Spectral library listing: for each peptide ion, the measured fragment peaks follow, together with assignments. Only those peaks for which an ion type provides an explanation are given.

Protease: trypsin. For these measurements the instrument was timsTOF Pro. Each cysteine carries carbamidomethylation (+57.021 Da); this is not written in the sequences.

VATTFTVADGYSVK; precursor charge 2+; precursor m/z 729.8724
333.2104 (1939)[y3+] 355.1936 (1442)[b4-H2O+] 543.7675 (1459)[y10++] 553.2913 (3150)[y5+] 668.3201 (1492)[y6+]
671.3282 (3017)[y13-H2O++] 680.3403 (1442)[y13++] 739.3582 (8789)[y7+] 838.4223 (1326)[y8+] 939.4762 (10000)[y9+]
1086.5352 (3731)[y10+]
Confidence in the match: 99%

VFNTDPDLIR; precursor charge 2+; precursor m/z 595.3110
288.2009 (1086)[y2+] 401.2881 (1765)[y3+] 613.3597 (10000)[y5+] 829.4285 (1799)[y7+] 926.4659 (1681)[y8-NH3+]
943.4941 (968)[y8+]
Confidence in the match: 98%

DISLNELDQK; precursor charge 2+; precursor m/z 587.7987
201.1198 (1780)[a2+] 229.1167 (542)[b2+] 244.0914 (636)[internal-NE] 258.1422 (2046)[y2-NH3+] 298.1397 (1470)[b3-H2O+]
357.1748 (1212)[internal-LNE] 390.1973 (2064)[y3+] 444.2069 (1703)[internal-SLNE] 472.2003 (731)[internal-NELD] 486.2522 (877)[y4-NH3+]
503.2773 (1986)[y4+] 632.3176 (2563)[y5+] 672.3176 (851)[b6+] 729.3309 (688)[y6-NH3+] 746.3625 (9072)[y6+]
859.4442 (2399)[y7+] 928.4672 (1926)[y8-H2O+] 946.4760 (10000)[y8+]
Confidence in the match: 99%